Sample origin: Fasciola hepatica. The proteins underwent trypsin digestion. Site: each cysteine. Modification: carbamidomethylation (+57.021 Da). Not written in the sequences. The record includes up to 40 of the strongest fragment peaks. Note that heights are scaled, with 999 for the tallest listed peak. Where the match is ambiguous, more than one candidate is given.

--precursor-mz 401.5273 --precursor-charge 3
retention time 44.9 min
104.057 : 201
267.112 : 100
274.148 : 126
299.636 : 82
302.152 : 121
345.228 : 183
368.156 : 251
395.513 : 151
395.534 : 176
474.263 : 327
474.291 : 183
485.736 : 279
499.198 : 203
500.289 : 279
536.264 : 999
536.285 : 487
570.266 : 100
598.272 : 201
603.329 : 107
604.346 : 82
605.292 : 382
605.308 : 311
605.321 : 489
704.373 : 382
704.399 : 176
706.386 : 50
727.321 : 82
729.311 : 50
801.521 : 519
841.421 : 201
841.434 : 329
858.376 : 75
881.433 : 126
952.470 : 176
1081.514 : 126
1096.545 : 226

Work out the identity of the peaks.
{"345.228": "y3", "474.263": "y4", "605.308": "y5", "704.373": "y6", "841.434": "y7", "485.736": "y8^2", "536.264": "y9^2", "499.198": "b4", "598.272": "b5", "299.636": "b5^2", "729.311": "b6", "952.470": "y8-18", "570.266": "a5", "368.156": "int TEH"}

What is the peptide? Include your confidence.
MTEHVMELGR (high, 99%)

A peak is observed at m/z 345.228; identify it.
For m/z 345.228, the assignment is y3: the last 3 residues (LGR), charge 1+.

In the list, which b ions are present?
b4, b5 and b6.

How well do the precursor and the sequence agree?
Error +1.4 ppm vs. calculated m/z 401.5267.

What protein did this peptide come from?
Heterotrimeric guanine nucleotide-binding protein beta subunit (D915_006172, A0A2H1C5U3), residues 62 to 71.